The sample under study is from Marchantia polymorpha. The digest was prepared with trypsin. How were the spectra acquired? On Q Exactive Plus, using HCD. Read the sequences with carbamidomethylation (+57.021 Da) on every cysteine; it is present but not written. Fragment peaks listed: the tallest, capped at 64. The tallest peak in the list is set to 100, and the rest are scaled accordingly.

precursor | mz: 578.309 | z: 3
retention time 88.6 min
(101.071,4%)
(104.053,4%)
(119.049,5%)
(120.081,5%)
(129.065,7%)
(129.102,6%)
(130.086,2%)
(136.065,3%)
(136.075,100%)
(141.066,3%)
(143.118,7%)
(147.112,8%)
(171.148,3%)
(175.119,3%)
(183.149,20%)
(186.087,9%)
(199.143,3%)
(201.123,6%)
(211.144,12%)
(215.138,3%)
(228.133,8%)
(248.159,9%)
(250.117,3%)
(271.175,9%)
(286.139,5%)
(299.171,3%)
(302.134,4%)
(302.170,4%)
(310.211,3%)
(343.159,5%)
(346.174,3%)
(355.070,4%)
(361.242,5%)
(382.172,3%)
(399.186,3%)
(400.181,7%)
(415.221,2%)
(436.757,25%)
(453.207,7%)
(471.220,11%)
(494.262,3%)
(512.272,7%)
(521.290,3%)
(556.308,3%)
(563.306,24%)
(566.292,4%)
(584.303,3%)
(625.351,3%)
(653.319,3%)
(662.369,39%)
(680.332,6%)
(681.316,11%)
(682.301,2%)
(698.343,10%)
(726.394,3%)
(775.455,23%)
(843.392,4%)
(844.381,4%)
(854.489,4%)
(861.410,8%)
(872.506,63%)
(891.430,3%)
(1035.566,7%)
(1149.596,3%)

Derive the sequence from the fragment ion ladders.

Neutral mass 1731.905 Da (precursor m/z 578.309, 3+).

Reading the y ions from the C-terminus, with water plus a proton (19.018) as the start:
y1 147.112: +128.094 = K
y2 248.159: +101.047 = T
y3 361.242: +113.083 = L/I
y5 563.306: +202.064 = a gap consistent with A + M, or D + S
y6 662.369: +99.063 = V
y7 775.455: +113.086 = L/I
y8 872.506: +97.051 = P
y9 1035.566: +163.060 = Y
Delta (MH+ - last y): 697.35 = unidentified residues

Take a proton (1.007) as the start and read the b series from the N-terminus:
b(n) 129.065: +128.058 = a gap consistent with Q, or A + G
b(n) 186.087: +57.022 = G
b(n) 299.171: +113.084 = L/I
b(n) 471.220: +172.049 = a gap consistent with D + G
b(n) 584.303: +113.083 = L/I
b(n) 698.343: +114.040 = N
b(n) 861.410: +163.067 = Y

What the steps support is (128.058 Da)GL(172.049 Da)LNYPLV(202.064 Da)LTK; they leave the rest open. L stands for leucine or isoleucine, which have the same mass.

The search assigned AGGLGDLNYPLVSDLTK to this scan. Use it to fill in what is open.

Gap 128.058 -> AG (128.059)
Gap 172.049 -> GD (172.048)
Gap 202.064 -> SD (202.059)
Total: 1731.904 Da calculated, 1731.905 Da from the precursor.

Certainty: 99%
Marked peaks:
mz,ion
136.075,imm Y
872.506,y8
662.369,y6
436.757,y8(2+)
563.306,y5
775.455,y7
183.149,int(PL-28)
211.144,int(PL)
471.220,b6
681.316,b8-17
698.343,b8
186.087,b3
248.159,y2
271.175,a4
228.133,int(LN)
861.410,b9
147.112,y1
512.272,int(PLVSD)
1035.566,y9
400.181,int(GDLN)
129.065,b2
453.207,b6-18
129.102,y1-18
680.332,b8-18
343.159,int(DLN)
361.242,y3
286.139,int(LGD)
843.392,b9-18
101.071,a2
844.381,b9-17
854.489,y8-18
566.292,b7-18
302.134,int(VSD)
310.211,int(PLV)
584.303,b7
299.171,b4
625.351,int(PLVSDL)
556.308,a7
215.138,int(LT)
130.086,y1-17
415.221,int(LVSD)